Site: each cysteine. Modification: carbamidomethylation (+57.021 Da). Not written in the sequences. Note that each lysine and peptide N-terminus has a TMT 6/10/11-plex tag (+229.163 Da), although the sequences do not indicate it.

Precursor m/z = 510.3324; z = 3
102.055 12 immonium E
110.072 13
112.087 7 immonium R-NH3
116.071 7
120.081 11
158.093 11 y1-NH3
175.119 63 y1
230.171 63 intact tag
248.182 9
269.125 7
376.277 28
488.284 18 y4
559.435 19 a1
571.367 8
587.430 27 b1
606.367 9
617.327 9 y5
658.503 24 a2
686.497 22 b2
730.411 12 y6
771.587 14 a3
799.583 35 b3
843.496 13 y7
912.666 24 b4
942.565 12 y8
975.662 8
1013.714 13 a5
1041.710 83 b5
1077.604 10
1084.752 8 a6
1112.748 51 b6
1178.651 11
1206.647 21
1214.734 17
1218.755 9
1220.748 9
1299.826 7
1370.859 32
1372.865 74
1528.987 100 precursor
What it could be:
#1 KVLLEAIER (0.99)
Molecular formula: C64[13C]8H127N15[15N]2O18 | Theoretical neutral mass: 1527.9754 Da | Error: -0.0 ppm | Protein's organism: Homo sapiens | Residues whose order the peaks leave open: I7-E8

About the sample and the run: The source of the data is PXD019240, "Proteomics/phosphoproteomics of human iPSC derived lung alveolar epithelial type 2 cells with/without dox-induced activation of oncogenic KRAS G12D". Source organism: Homo sapiens. Experimental condition: strain: iPSC line with NKX2-1 GFP and SFTPC tdTomato reporters; material: iPSC-derived alveolar epithelial type 2 cells; genotype: doxycycline-inducible KRAS G12D in AAVS1; extract: whole proteome; tmt mix: doxycycline vs vehicle. Proteins were cut into peptides with trypsin. The measurements were made on Q Exactive HF-X. Charge deconvolution was applied to those fragments whose charge was readable.